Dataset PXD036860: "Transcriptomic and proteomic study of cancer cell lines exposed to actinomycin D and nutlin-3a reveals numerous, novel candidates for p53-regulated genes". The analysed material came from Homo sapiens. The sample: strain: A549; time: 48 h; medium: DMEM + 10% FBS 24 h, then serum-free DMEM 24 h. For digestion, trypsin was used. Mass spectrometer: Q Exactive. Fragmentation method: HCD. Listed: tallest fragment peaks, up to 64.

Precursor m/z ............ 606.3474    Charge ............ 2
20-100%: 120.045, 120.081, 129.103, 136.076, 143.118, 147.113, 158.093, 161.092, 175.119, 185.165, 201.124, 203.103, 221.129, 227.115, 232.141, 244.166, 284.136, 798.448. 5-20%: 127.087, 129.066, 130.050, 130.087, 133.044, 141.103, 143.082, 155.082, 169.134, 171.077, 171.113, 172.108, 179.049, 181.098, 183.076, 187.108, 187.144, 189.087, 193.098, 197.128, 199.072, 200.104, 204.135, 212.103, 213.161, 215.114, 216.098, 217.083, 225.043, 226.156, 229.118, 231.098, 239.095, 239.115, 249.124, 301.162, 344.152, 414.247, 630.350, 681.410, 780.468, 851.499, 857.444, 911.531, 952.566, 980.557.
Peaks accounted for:
mz,ion
158.093,y1-NH3
175.119,y1
215.114,y2-NH3
232.141,y2
284.136,b2-NH3
301.162,b2
344.152,y3-NH3
414.247,b3
681.410,b6
780.468,b7
798.448,y8
911.531,y9
980.557,b9
Interpretation: (+57.02)-SRLPGIVAEGR
Conf.: favoured, 65%
Neutral mass: 1210.680 Da